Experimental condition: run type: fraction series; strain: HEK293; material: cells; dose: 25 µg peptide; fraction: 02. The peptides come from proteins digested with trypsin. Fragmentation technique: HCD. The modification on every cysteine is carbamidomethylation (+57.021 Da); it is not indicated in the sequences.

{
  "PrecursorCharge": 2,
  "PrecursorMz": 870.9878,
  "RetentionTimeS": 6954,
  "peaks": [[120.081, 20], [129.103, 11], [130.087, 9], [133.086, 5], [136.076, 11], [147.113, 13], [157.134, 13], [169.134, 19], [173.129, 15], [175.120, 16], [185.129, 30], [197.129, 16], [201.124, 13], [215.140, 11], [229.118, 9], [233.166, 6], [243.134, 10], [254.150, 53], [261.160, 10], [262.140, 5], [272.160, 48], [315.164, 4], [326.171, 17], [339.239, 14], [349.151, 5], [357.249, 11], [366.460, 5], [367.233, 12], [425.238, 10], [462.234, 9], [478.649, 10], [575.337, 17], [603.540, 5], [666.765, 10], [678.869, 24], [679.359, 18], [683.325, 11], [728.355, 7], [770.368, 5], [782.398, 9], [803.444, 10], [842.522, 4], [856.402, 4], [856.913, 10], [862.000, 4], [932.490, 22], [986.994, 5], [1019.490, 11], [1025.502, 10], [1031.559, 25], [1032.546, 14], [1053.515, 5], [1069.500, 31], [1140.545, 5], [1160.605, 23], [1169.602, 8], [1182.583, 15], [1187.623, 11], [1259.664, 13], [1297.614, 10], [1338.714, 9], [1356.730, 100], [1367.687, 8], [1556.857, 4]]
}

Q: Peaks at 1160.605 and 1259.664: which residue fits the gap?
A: Peak-to-peak difference 99.059; matches valine (V), residue mass 99.068.

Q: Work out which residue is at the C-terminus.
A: Lysine (K)

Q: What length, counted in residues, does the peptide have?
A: 16 residues.

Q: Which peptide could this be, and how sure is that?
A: IASLPVEVQ[Deamidated]EVSLLDK
Confidence in the match: 99%
Runners-up: n/a

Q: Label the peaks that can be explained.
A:
ion	m/z
y1-H2O	129.103
y1-NH3	130.087
y1	147.113
a2	157.134
int(PV-CO)	169.134
int(SL-CO)	173.129
b2	185.129
int(PV)	197.129
int(SL)	201.124
int(VE)	229.118
b3-H2O	254.150
y2	262.140
b3	272.160
int(PVE)	326.171
b4-H2O	367.233
int(PVEV)	425.238
y5	575.337
y12++	678.869
int(PVEVQ[Deamidated]E)	683.325
y7	803.444
y8	932.490
y9	1031.559
y10	1160.605
y11	1259.664
y12-H2O	1338.714
y12	1356.730
y14	1556.857